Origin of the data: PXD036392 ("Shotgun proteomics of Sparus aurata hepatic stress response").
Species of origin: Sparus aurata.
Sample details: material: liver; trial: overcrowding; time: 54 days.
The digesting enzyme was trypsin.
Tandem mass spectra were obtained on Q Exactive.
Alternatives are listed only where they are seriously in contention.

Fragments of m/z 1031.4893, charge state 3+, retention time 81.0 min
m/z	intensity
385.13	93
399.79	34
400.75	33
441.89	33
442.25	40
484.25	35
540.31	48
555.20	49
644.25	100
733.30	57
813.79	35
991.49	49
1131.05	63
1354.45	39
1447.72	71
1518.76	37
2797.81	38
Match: (+42.01)-ADSSSTAAVGAAGTDGAAAAGAAGTVAHDGAPAAGPK - tentative, 60%; alternatively something else - tentative, 40%
Neutral mass: 3091.446 Da
Assigned peaks: 540.31 y(6) | 991.49 y(11) | 1447.72 y(17) | 1518.76 y(18) | 1131.05 y(28)²⁺ | 733.30 b(8) | 385.13 b(4)-H2O | 644.25 b(7)-H2O